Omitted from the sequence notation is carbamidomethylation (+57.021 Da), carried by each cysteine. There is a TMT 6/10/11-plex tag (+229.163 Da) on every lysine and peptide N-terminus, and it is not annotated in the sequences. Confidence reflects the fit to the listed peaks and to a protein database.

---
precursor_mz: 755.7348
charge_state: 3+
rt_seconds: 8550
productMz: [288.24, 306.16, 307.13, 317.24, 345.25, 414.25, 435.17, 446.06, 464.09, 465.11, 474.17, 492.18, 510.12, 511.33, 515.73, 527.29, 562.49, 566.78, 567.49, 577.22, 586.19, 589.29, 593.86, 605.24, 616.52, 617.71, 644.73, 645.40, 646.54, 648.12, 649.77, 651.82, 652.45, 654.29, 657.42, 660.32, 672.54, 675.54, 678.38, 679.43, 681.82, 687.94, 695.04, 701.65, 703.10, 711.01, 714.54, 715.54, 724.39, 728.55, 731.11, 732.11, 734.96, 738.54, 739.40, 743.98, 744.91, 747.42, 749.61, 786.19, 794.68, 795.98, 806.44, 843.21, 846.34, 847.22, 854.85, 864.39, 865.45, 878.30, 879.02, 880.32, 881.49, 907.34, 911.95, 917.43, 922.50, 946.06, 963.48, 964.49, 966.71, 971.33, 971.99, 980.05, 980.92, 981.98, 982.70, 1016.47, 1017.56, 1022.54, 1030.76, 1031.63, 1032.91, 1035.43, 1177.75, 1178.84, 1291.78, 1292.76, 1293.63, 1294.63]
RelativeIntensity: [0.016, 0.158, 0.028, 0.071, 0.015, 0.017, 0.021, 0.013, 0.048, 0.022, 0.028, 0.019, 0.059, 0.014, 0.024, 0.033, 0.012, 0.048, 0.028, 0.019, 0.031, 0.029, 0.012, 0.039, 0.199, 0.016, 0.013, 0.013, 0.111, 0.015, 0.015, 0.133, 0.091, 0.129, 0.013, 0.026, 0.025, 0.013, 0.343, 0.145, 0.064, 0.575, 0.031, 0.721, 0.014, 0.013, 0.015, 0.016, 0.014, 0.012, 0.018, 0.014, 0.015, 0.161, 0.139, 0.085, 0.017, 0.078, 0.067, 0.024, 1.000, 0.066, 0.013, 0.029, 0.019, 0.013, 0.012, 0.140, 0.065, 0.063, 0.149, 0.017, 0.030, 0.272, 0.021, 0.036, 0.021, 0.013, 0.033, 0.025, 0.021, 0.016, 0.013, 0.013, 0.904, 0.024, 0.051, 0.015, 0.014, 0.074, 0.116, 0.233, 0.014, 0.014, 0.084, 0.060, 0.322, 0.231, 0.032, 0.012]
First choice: LALPEGAHNVAVDAPAGFTW - 99%
PTMs: only the fixed ones
Chemical formula: C102[13C]4H158N25[15N]O29
Mass error: +1.5 ppm
Matched intensity: 51%
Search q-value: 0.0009
Protein's organism: Paratrimastix pyriformis
Precursor neutral mass: 2264.183 Da
Peptide ends: one end was not made by the enzyme
Order taken from the database: L1-L3, P4-A7, H8-N9, D13-A14, A16-G17, T19-W20
Ion assignments: y2 +TW = 306.16, y6 = 678.38, y8 +DA = 864.39, y9 +V = 963.48, b3 +LAL = 527.29, b7 = 881.49, b9++ +HN = 566.78, b10++ +V = 616.52, b11++ +A = 651.82, b12++ +V = 701.65, b14++ +DA = 794.68, b15++ +P = 843.21, b17++ +AG = 907.34, b18++ +F = 980.92, y3-H2O = 435.17, y6-H2O = 660.32, y6 isotope = 679.43, y8 isotope = 865.45, y9 isotope = 964.49

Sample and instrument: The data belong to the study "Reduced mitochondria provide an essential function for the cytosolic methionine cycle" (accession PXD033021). The sample was sourced from Paratrimastix pyriformis. The sample: material: cells; tmt channels: differential centrifugation subcellular fractions (LOPIT). Proteolysis: trypsin. Acquired on Orbitrap Fusion with CID. Fragments were measured at unit resolution, so match them within 0.5 m/z.